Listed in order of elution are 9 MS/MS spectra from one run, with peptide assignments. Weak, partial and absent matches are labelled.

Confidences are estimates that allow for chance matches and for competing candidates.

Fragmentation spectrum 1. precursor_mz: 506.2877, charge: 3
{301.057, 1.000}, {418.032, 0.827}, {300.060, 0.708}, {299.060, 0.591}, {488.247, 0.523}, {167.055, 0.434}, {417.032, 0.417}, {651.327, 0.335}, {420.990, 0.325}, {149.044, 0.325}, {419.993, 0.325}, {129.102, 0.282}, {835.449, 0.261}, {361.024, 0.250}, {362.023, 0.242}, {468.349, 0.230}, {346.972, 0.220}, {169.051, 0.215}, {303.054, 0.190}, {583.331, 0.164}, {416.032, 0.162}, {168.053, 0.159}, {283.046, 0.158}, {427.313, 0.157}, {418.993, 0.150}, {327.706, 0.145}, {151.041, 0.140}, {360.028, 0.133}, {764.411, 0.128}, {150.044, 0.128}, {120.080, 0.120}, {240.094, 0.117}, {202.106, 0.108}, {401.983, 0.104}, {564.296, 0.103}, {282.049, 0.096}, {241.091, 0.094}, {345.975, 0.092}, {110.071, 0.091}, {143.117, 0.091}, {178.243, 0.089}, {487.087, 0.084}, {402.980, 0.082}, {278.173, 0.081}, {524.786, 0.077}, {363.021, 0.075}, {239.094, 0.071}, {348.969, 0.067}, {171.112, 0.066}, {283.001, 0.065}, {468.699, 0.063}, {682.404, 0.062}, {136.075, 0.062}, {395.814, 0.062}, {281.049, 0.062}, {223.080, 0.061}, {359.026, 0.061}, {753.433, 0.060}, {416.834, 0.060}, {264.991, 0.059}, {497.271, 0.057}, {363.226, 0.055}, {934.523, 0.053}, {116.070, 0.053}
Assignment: VAKHFVALSTNTTK [90%]
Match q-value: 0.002
Organism: Homo sapiens
Peak labels: 564.30 is y5, 651.33 is y6 +S, 764.41 is y7 +L, 835.45 is y8 +A, 934.52 is y9 +V, 171.11 is b2 +VA, 583.33 is b5 +KHF, 682.40 is b6 +V, 753.43 is b7 +A, 129.10 is y1-H2O, 116.07 is y2-NH3^2+, 143.12 is a2, 110.07 is imm. H, 120.08 is imm. F

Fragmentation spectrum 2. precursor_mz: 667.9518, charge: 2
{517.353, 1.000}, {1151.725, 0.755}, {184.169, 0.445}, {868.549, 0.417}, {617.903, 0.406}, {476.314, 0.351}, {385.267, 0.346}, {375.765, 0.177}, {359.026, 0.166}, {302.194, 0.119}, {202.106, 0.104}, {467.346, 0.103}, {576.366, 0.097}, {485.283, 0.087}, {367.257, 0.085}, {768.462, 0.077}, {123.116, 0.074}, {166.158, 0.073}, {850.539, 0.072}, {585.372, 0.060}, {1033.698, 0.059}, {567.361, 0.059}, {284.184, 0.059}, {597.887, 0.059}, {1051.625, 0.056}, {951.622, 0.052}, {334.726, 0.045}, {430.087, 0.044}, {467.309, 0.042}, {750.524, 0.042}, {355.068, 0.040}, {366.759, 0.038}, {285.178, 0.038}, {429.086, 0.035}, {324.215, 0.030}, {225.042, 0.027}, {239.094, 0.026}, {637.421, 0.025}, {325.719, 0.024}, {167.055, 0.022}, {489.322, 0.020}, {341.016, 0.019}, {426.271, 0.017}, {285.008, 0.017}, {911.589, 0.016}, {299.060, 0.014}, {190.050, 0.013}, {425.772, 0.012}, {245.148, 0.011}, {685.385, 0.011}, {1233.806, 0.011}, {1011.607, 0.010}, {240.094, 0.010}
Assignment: none found

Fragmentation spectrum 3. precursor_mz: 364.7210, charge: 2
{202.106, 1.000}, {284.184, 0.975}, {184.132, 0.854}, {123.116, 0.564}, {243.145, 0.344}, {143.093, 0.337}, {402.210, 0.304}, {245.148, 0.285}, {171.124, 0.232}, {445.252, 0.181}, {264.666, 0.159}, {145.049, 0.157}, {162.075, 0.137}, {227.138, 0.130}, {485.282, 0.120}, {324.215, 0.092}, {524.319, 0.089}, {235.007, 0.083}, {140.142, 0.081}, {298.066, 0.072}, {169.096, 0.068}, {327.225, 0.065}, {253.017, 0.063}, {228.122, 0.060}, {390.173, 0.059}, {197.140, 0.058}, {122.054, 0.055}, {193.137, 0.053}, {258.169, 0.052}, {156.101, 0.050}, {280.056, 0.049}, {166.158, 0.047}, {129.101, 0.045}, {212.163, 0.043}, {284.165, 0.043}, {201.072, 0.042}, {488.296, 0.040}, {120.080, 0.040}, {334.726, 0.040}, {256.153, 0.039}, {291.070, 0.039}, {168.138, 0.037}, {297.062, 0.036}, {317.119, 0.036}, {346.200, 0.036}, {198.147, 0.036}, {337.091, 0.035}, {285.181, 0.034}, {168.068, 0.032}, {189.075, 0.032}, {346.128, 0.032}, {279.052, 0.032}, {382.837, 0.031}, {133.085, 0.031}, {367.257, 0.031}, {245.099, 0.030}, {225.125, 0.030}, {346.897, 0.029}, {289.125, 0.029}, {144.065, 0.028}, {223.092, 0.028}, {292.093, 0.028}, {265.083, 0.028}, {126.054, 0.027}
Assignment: unassigned

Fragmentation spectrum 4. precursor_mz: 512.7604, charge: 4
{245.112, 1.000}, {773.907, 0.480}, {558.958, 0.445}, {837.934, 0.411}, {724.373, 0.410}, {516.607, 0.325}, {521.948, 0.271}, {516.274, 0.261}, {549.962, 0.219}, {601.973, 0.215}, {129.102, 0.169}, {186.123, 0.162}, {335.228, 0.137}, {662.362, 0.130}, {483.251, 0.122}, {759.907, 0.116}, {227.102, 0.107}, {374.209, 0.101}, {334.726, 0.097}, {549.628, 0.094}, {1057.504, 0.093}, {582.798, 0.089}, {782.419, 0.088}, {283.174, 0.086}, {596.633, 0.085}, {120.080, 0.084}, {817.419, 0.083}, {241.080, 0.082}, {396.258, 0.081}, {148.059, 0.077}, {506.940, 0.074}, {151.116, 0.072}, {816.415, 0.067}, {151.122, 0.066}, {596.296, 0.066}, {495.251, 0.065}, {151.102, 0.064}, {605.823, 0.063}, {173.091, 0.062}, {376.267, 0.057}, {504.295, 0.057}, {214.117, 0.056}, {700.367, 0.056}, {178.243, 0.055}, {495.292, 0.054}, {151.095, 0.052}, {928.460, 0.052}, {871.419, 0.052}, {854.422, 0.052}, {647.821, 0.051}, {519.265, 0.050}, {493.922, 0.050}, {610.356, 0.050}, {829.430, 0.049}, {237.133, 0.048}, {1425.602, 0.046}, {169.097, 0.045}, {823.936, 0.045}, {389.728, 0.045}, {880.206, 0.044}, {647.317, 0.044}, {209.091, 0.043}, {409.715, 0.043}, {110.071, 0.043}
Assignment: PGKIDVHWTRAGEVQEPE [99%]
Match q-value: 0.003
Organism: Homo sapiens
Peak labels: 148.06 is y1 +E, 245.11 is y2 +P, 283.17 is b3 +PGK, 396.26 is b4 +I, 610.36 is b6 +DV, 374.21 is b7^2+ +H, 724.37 is b13^2+, 483.25 is b13^3+, 773.91 is b14^2+ +V, 516.27 is b14^3+, 837.93 is b15^2+ +Q, 558.96 is b15^3+, 601.97 is b16^3+ +E, 227.10 is y2-H2O, 186.12 is internal GK, 237.13 is internal VH, 110.07 is imm. H, 516.61 is b14^3+ isotope

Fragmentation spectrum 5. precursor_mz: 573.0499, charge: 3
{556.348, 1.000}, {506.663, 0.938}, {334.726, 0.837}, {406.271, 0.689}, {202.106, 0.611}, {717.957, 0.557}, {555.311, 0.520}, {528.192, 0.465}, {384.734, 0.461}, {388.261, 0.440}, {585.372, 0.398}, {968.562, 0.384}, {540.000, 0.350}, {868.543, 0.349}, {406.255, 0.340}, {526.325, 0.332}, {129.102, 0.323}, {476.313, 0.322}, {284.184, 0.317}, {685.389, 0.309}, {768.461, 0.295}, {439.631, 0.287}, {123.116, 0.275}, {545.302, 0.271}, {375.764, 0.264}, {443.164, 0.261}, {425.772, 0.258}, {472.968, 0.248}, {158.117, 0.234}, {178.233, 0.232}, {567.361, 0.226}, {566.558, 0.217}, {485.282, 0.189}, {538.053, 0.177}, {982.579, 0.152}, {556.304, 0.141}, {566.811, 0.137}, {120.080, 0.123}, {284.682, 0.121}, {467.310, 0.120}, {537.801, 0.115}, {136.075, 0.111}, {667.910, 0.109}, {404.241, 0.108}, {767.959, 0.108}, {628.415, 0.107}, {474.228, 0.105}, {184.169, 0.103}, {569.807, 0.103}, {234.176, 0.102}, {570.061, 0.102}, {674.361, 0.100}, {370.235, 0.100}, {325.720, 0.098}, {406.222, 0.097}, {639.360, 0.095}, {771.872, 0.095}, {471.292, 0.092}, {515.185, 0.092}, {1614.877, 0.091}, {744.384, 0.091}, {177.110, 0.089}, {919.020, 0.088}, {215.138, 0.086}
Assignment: not identified

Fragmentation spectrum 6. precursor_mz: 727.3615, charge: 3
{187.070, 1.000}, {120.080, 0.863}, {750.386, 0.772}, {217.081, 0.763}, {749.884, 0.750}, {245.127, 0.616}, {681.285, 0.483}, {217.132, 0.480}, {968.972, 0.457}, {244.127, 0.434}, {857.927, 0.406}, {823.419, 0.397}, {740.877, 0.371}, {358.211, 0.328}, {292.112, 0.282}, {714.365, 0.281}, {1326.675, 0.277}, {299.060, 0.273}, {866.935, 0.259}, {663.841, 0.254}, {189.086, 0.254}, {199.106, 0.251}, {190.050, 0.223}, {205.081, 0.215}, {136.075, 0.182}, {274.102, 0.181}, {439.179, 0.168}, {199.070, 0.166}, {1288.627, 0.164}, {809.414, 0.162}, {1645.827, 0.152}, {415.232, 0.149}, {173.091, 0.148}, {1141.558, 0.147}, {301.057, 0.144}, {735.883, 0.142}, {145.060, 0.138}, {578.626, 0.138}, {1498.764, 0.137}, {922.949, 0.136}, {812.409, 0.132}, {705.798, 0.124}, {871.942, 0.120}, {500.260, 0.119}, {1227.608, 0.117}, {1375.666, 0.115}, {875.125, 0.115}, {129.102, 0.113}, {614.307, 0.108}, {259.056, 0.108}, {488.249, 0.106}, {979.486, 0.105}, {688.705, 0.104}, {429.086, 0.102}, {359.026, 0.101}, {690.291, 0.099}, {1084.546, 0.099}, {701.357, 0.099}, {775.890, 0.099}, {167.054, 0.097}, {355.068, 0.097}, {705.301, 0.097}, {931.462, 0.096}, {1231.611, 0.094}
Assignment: SGVPFLGPYHKESAVTAFSEG [90%]
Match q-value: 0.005
Organism: Homo sapiens
Peak labels: 205.08 is y2 +EG, 292.11 is y3 +S, 439.18 is y4 +F, 968.97 is y18^2+, 145.06 is b2 +SG, 244.13 is b3 +V, 488.25 is b5 +PF, 187.07 is y2-H2O, 274.10 is y3-H2O, 979.49 is b19-H2O^2+, 358.21 is internal PFL, 415.23 is internal PFLG, 120.08 is imm. F, 136.08 is imm. Y

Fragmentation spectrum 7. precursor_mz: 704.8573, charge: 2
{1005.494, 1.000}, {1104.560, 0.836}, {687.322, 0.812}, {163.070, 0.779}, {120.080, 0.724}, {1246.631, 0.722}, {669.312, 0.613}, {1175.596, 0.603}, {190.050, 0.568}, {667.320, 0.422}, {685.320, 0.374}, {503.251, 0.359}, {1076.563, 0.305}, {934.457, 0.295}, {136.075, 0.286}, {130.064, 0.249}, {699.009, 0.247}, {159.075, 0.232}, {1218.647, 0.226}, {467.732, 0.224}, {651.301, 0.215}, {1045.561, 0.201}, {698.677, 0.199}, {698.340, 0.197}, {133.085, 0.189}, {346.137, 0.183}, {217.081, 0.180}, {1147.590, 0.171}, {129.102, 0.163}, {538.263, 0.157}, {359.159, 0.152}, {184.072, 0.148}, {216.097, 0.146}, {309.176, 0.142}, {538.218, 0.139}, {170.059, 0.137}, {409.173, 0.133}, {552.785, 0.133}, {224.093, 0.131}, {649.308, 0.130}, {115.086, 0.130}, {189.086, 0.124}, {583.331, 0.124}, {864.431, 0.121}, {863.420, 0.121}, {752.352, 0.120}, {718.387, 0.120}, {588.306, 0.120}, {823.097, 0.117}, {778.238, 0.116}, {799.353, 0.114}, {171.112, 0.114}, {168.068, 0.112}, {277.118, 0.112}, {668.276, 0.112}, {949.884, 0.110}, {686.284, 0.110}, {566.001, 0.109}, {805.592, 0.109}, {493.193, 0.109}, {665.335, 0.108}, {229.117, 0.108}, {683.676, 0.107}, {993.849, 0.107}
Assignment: DTFETLRAAVAASG [99%]
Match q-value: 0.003
Organism: Homo sapiens
Peak labels: 163.07 is y2 +SG, 1045.56 is y11, 217.08 is b2 +DT, 493.19 is b4 +FE, 863.42 is b7 +TLR, 934.46 is b8 +A, 467.73 is b8^2+, 1005.49 is b9 +A, 503.25 is b9^2+, 1104.56 is b10 +V, 552.79 is b10^2+, 1175.60 is b11 +A, 588.31 is b11^2+, 1246.63 is b12 +A, 216.10 is y3-H2O, 346.14 is b3-H2O, 189.09 is a2, 1076.56 is a10, 1147.59 is a11, 1218.65 is a12, 159.08 is internal AS, 171.11 is internal AV, 277.12 is internal FE, 120.08 is imm. F, 864.43 is b7 isotope

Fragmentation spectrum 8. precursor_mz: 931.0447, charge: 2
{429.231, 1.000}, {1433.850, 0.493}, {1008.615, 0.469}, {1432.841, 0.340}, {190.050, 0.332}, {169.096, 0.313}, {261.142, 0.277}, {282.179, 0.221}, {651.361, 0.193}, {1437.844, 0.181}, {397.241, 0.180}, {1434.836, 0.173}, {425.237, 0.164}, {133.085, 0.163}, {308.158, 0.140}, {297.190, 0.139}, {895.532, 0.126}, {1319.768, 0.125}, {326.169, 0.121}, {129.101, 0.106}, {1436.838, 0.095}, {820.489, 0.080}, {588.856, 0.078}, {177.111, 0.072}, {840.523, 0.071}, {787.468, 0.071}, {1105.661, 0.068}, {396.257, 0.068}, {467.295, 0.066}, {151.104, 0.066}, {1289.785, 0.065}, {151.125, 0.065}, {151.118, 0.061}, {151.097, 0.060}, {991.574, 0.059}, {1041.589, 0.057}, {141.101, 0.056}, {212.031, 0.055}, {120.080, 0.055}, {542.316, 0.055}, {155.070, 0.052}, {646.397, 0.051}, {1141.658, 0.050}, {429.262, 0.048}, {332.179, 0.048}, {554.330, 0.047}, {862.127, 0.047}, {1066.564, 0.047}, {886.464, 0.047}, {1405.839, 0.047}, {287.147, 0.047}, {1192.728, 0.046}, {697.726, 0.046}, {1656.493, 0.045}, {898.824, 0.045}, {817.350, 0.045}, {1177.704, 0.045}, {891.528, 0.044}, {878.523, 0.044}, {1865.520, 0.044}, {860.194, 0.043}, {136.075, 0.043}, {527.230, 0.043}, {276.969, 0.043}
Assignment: [Gln->pyro-Glu]-QTLVPAKVASKNVIPALE [90%]
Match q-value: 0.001
Organism: Homo sapiens
Peak labels: 261.14 is y2 +LE, 332.18 is y3 +A, 429.23 is y4 +P, 542.32 is y5 +I, 1041.59 is y10, 1436.84 is y14, 326.17 is b3 +[Gln->pyro-Glu]-QTL, 425.24 is b4 +V, 820.49 is b8, 891.53 is b9 +A, 1319.77 is b13, 1432.84 is b14 +I, 308.16 is b3-H2O, 397.24 is a4, 282.18 is internal IPA, 297.19 is internal PAK, 396.26 is internal VPAK, 467.30 is internal PAKVA, 554.33 is internal PAKVAS, 1433.85 is b14 isotope, 1434.84 is b14 2nd isotope

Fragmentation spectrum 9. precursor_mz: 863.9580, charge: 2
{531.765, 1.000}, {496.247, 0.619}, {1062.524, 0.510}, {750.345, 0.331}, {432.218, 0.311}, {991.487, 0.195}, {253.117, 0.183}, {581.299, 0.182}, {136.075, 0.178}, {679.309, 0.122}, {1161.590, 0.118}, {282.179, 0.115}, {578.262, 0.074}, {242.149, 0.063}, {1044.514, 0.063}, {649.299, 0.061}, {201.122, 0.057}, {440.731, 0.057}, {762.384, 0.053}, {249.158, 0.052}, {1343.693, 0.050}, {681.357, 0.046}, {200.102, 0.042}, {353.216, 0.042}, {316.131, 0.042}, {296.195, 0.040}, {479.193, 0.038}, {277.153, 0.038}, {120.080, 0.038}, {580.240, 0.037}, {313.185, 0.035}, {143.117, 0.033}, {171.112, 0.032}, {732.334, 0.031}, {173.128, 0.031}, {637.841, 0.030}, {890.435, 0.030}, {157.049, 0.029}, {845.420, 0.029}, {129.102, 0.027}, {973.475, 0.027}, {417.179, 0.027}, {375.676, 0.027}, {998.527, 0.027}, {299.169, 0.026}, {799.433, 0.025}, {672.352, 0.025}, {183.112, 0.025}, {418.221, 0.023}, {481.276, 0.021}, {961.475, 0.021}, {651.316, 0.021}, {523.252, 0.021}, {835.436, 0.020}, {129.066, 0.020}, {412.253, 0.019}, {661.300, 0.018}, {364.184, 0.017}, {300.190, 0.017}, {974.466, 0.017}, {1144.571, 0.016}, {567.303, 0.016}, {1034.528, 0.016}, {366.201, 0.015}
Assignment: TPAM[Oxidation]YVAIQAVLSLYA [99%]
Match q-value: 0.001
Peak labels: 253.12 is y2 +YA, 366.20 is y3 +L, 417.18 is b4, 580.24 is b5 +Y, 679.31 is b6 +V, 750.35 is b7 +A, 991.49 is b9 +IQ, 1062.52 is b10 +A, 1161.59 is b11 +V, 661.30 is b6-H2O, 732.33 is b7-H2O, 799.43 is b8-CH4SO, 845.42 is b8-H2O, 973.48 is b9-H2O, 974.47 is b9-NH3, 998.53 is b10-CH4SO, 1044.51 is b10-H2O, 1144.57 is b11-NH3, 1343.69 is b13-H2O, 171.11 is a2, 242.15 is a3, 651.32 is a6, 1034.53 is a10, 282.18 is internal VLS-H2O, 299.17 is internal QAV, 300.19 is internal VLS, 313.19 is internal AIQ, 316.13 is internal PAM[Oxidation], 364.18 is internal SLY, 412.25 is internal VAIQ, 479.19 is internal PAM[Oxidation]Y, 578.26 is internal PAM[Oxidation]YV, 649.30 is internal PAM[Oxidation]YVA, 136.08 is imm. Y

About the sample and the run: Source organism: Homo sapiens. Conditions of this sample: material: tumor tissue; clinical group: clear cell renal cell carcinoma; extract: HLA class II peptides (Tü39 and L243 immunoprecipitation). There was no protease digestion in this experiment. Which instrument and fragmentation? LTQ Orbitrap and HCD.